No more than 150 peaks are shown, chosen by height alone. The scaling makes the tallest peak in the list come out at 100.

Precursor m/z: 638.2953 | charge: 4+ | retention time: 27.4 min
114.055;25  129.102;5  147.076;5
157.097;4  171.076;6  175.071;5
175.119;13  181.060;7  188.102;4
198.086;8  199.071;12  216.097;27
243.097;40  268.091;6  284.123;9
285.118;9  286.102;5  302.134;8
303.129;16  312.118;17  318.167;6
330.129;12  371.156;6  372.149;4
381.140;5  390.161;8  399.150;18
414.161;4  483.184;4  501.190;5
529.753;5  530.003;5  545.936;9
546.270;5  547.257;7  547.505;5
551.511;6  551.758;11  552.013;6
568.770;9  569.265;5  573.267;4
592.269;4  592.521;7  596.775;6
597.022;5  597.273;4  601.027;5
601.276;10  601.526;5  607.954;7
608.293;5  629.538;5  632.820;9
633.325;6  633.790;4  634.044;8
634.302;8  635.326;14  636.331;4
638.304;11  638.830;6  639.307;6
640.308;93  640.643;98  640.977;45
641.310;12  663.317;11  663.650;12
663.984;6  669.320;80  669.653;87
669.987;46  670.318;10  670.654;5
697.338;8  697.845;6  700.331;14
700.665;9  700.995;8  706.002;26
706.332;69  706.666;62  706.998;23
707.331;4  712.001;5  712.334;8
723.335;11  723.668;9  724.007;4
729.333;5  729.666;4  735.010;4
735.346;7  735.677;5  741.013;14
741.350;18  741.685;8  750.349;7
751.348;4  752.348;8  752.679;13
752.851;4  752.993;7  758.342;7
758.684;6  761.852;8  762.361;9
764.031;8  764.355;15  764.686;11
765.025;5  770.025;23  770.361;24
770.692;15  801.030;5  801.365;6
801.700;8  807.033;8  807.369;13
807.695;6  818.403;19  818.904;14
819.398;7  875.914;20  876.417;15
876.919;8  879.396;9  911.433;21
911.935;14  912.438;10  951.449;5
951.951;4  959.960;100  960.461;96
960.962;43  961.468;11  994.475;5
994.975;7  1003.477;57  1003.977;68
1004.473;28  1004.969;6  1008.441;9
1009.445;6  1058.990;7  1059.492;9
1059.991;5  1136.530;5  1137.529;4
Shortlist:
1. (ac)-AESSQSPADLEEKKEEDSNMKR 99%
Modifications: acetylation on the N-terminus
Share of listed intensity explained: 70%
Bond coverage: 18 of 21
Organism: Homo sapiens
Stretches of unproven order: S18-K21
Identified fragments: b1 = 114.06, internal SS-CO = 147.08, internal SS = 175.07, y1 = 175.12, internal SQ-CO = 188.10, internal SQ-H2O = 198.09, internal SQ = 216.10, b2 = 243.10, internal PAD = 284.12, internal SSQ-H2O = 285.12, a3 = 302.13, internal SSQ = 303.13, b3-H2O = 312.12, y5^2+ = 318.17, b3 = 330.13, internal SPAD = 371.16, internal SSQS = 390.16, b4-H2O = 399.15, y13^3+ = 545.94, y13^3+ 13C = 546.27, y9^2+ = 568.77, y15^3+ = 607.95, y15^3+ 13C = 608.29, y10^2+ = 632.82, y10^2+ 13C = 633.33, parent-H2O^4+ = 633.79, parent-NH3^4+ = 634.04, y5 = 635.33, y5 13C = 636.33, y16^3+ = 640.31, y16^3+ 13C = 640.64, y16^3+ 13C2 = 640.98, y16^3+ 13C3 = 641.31, y17^3+ = 669.32, y17^3+ 13C = 669.65, y17^3+ 13C2 = 669.99, y17^3+ 13C3 = 670.32, y11^2+ = 697.34, y11^2+ 13C = 697.85, y18^3+ = 712.00, y18^3+ 13C = 712.33, y19^3+ = 741.01, y19^3+ 13C = 741.35, y19^3+ 13C2 = 741.69, y6 = 750.35, y6 13C = 751.35, y12^2+ = 761.85, y20^3+ = 770.03, y20^3+ 13C = 770.36, y20^3+ 13C2 = 770.69, y13^2+ = 818.40, y13^2+ 13C = 818.90, y14^2+ = 875.91, y14^2+ 13C = 876.42, y14^2+ 13C2 = 876.92, y7 = 879.40, y15^2+ = 911.43, y15^2+ 13C = 911.94, y15^2+ 13C2 = 912.44, y16-NH3^2+ = 951.45, y16-NH3^2+ 13C = 951.95, y16^2+ = 959.96, y16^2+ 13C = 960.46, y16^2+ 13C2 = 960.96, y16^2+ 13C3 = 961.47, y17-H2O^2+ = 994.48, y17-H2O^2+ 13C = 994.98, y17^2+ = 1003.48, y17^2+ 13C = 1003.98, y17^2+ 13C2 = 1004.47, y17^2+ 13C3 = 1004.97, y8 = 1008.44, y8 13C = 1009.45, y18-NH3^2+ = 1058.99, y18-NH3^2+ 13C = 1059.49, y18-NH3^2+ 13C2 = 1059.99, y9 = 1136.53, y9 13C = 1137.53

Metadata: Sample from Homo sapiens. Fragmentation was carried out by HCD.